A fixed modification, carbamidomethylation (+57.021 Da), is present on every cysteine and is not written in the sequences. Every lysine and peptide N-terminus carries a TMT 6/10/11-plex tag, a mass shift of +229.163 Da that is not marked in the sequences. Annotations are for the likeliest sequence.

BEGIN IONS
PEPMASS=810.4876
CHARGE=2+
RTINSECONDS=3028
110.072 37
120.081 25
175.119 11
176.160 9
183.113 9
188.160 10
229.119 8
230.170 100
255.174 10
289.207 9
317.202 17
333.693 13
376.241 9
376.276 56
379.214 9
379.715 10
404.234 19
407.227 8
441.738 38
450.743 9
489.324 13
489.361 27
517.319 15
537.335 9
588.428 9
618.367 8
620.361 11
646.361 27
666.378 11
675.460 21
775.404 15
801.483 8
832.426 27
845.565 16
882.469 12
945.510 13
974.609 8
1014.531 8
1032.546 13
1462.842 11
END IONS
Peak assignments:
| m/z | ion |
|---|---|
| 230.170 | cleaved tag |
| 376.276 | y1 |
| 646.361 | b4 |
| 489.361 | y2 |
| 832.426 | b6 |
| 675.460 | y4 |
| 404.234 | b2 |
| 317.202 | b1 |
| 845.565 | y6 |
| 517.319 | b3 |
| 775.404 | b5 |
| 945.510 | b7 |
| 1032.546 | b8 |
| 489.324 | a3 |
| 289.207 | a1 |
| 376.241 | a2 |
| 588.428 | y3 |
| 974.609 | y7 |
| 801.483 | prec-H2O++ |
| 1014.531 | b8-H2O |
| 618.367 | a4 |
Proposed sequence: SSLEEGISVLK (99%)
Calculated monoisotopic mass: 1618.9547 Da
Mass error: +3.6 ppm
Matched intensity: 63%
Backbone bonds with an ion: 10 of 10
Protein: 5-taurinomethyluridine-[tRNA] synthase subunit MTO1, mitochondrial (Mto1, Q923Z3)
Protein positions: 508-518
Observed mass: 1618.961 Da

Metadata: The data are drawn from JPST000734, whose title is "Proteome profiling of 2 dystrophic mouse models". The sample comes from Mus musculus. Proteolytic enzyme: trypsin. Acquired on Q Exactive with HCD.